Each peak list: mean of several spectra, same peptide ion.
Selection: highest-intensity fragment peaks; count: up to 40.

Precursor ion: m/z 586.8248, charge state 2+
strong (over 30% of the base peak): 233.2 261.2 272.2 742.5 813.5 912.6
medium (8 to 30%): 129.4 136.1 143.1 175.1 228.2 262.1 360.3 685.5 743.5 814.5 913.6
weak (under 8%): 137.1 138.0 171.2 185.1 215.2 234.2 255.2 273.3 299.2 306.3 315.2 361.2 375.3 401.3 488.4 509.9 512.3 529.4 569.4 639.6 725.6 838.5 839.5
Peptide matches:
1) FIVAGVGQEPR [0.99]
Mods: none
Formula: C53H85N15O15
Share of listed intensity explained: 82%
Residues whose order the peaks leave open: F1-I2, V6-G7
Fragment ions: y1 at 175.1, y2 at 272.2, y3 at 401.3, y4 at 529.4, y6 at 685.5, y7 at 742.5, y8 at 813.5, y9 at 912.6, b2 at 261.2, b3 at 360.3, b5 at 488.4, y2-17 at 255.2, y4-17 at 512.3, a2 at 233.2, b3 isotope at 361.2, y7 isotope at 743.5, y8 isotope at 814.5, y9 isotope at 913.6

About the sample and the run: Species of origin: Zea mays. Tandem mass spectra were obtained by HCD. Fragment tolerance: 0.5 m/z.